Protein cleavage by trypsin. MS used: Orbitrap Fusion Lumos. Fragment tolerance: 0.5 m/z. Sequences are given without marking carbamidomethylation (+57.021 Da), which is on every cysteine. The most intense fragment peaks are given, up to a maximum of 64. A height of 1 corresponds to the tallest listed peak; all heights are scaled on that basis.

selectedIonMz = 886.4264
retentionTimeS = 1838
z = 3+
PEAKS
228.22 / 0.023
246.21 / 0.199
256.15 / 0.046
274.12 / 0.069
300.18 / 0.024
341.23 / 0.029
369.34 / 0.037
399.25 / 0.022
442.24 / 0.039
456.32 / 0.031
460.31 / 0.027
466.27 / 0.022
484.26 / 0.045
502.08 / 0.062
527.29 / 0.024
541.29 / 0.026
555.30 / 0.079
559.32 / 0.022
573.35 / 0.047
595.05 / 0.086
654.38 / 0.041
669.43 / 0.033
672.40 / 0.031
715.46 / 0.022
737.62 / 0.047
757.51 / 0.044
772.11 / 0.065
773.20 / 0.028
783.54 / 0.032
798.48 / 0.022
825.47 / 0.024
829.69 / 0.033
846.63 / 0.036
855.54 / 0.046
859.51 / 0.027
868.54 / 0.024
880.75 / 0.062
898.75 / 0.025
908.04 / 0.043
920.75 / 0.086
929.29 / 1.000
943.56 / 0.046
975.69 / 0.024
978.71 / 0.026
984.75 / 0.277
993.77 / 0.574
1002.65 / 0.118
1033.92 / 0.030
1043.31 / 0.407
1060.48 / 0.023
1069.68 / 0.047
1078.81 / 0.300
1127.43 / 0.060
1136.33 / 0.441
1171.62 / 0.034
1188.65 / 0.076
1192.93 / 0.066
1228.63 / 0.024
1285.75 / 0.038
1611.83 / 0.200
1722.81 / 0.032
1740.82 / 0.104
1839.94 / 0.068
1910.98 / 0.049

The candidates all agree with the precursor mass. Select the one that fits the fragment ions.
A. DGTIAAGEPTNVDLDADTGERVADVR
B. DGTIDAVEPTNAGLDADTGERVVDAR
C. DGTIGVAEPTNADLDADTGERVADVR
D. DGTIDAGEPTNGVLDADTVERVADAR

Choice B (DGTIDAVEPTNAGLDADTGERVVDAR). How many b and y ions match? 10 for A, 22 for B, 10 for C and 9 for D.

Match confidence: very high, 99%
Identified fragments:
228.22 y2-18
246.21 y2
256.15 b3-18
274.12 b3
460.31 y4
484.26 b5-18
541.29 y5-18
555.30 b6-18
573.35 b6
595.05 y11(2+)
654.38 b7-18
672.40 b7
715.46 y6
737.62 y14(2+)
929.29 y18(2+)
984.75 y19-18(2+)
993.77 y19(2+)
1002.65 y9
1043.31 y20(2+)
1069.68 y21-18(2+)
1078.81 y21(2+)
1136.33 y22(2+)
1171.62 y11-17
1188.65 y11
1192.93 y23(2+)
1285.75 y12-18
1839.94 y18-17